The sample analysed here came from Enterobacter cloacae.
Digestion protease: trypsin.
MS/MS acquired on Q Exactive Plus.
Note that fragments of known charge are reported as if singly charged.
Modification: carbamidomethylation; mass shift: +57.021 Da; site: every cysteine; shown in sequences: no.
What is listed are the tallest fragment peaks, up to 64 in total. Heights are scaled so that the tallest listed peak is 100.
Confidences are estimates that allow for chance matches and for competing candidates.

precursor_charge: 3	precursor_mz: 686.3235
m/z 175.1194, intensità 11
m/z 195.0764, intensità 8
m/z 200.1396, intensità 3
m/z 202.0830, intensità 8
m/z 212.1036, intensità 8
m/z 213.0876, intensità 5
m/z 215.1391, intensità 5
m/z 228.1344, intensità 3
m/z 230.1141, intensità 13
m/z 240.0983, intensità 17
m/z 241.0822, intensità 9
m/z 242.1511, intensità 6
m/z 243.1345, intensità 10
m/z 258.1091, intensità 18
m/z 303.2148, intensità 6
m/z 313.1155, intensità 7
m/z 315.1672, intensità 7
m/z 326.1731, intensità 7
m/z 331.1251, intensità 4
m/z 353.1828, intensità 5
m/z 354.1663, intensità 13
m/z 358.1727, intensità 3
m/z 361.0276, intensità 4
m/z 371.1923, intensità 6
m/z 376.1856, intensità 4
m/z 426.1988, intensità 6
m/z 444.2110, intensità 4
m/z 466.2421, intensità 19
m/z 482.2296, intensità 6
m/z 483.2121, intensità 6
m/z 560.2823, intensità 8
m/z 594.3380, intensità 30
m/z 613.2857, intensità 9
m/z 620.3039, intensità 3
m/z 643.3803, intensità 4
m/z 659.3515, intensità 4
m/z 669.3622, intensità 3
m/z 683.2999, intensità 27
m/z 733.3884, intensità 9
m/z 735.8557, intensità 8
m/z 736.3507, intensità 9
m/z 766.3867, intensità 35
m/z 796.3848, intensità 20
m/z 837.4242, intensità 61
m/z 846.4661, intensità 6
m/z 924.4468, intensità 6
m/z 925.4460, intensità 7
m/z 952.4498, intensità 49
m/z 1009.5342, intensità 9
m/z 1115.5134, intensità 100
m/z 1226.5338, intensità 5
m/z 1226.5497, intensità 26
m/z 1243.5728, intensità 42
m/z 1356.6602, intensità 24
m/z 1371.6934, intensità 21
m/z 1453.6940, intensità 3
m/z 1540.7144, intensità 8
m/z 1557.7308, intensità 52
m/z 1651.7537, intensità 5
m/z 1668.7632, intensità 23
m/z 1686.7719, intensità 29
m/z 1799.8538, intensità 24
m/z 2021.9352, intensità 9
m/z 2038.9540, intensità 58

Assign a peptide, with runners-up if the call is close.
QEIESNLQYDAGDKGAYR, 0.99

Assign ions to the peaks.
y(1) 175.1194; y(4) 466.2421; y(5) 594.3380; y(7) 766.3867; y(8) 837.4242; y(9) 952.4498; y(10) 1115.5134; y(11) 1243.5728; y(12) 1356.6602; y(13) 2+ 735.8557; y(14) 1557.7308; y(15) 1686.7719; y(16) 1799.8538; b(2) 258.1091; b(3) 371.1923; y(11)-NH3 1226.5497; y(11)-H2O 2+ 613.2857; y(14)-NH3 1540.7144; y(15)-H2O 1668.7632; b(2)-H2O 240.0983; b(2)-NH3 241.0822; b(3)-H2O 353.1828; b(3)-NH3 354.1663; b(4)-H2O 482.2296; b(4)-NH3 483.2121; b(6)-H2O 683.2999; b(7)-H2O 796.3848; b(8)-H2O 924.4468; a(2) 230.1141; internal-NL-CO 200.1396; internal-SN 202.0830; internal-EI-CO 215.1391; internal-NL 228.1344; internal-LQ 242.1511; internal-EI 243.1345; internal-ESN-H2O 313.1155; internal-SNL 315.1672; internal-ESN 331.1251; internal-GDKG 358.1727; internal-IESN 444.2110; y(13) 2+ isotope 736.3507

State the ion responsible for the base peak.
m/z 1115.5134 is assigned as y(10), that is, the last 10 residues (YDAGDKGAYR), charge 1+.

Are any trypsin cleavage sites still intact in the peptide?
missed=1; after K14.